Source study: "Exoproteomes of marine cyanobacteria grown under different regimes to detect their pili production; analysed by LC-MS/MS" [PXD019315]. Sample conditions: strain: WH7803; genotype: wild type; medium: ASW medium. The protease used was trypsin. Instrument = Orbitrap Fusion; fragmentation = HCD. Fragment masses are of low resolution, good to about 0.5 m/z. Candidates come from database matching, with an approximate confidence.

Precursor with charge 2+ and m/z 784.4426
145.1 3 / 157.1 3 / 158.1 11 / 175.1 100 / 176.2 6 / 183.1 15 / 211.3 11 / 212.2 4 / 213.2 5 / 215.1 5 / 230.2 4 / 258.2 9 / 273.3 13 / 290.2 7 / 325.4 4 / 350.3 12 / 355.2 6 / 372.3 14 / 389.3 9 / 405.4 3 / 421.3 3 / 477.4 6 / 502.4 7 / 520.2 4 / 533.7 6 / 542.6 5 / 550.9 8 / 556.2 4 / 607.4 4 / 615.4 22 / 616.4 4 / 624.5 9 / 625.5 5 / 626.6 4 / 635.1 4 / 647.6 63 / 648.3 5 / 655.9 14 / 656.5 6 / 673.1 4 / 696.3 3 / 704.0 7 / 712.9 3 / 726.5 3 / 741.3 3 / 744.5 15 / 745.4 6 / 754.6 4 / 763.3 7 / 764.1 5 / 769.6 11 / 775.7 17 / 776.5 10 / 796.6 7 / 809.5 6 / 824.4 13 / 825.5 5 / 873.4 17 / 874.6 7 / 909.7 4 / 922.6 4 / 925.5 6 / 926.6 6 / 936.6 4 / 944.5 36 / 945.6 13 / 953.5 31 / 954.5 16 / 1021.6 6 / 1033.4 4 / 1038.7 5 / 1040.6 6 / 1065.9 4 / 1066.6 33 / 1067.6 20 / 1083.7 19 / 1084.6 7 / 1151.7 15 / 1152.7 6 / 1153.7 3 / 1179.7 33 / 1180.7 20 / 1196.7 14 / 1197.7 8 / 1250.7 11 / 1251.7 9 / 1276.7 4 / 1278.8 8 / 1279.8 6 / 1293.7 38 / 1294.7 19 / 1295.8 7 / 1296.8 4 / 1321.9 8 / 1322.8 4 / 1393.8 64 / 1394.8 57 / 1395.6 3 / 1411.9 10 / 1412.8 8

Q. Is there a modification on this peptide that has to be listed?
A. No, there is none to report.

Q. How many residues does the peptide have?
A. Peptide length = 14 residues.

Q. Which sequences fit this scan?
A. SGLPLRAEELLVDR [secure]

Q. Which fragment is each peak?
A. b2 at 145.1 | y1-H2O at 157.1 | y1-NH3 at 158.1 | y1 at 175.1 | a3 at 230.2 | b3 at 258.2 | y2 at 290.2 | b4 at 355.2 | y3-NH3 at 372.3 | y3 at 389.3 | y4 at 502.4 | y9++ at 550.9 | y5 at 615.4 | y5 isotope at 616.4 | b6 at 624.5 | y11++ at 655.9 | y6-H2O at 726.5 | y6 at 744.5 | y6 isotope at 745.4 | prec-H2O++ at 775.7 | b8 at 824.4 | b8 isotope at 825.5 | y7 at 873.4 | a9 at 925.5 | y8 at 944.5 | y8 isotope at 945.6 | b9 at 953.5 | b9 isotope at 954.5 | b10 at 1066.6 | b10 isotope at 1067.6 | y9-NH3 at 1083.7 | y9-NH3 isotope at 1084.6 | b11 at 1179.7 | b11 isotope at 1180.7 | y10-NH3 at 1196.7 | y10-NH3 isotope at 1197.7 | a12 at 1250.7 | b12 at 1278.8 | b12 isotope at 1279.8 | y11-NH3 at 1293.7 | y11-NH3 isotope at 1294.7 | b13 at 1393.8 | b13 isotope at 1394.8

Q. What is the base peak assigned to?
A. m/z 175.1 is assigned as y1, that is, the last residue (R), charge 1+.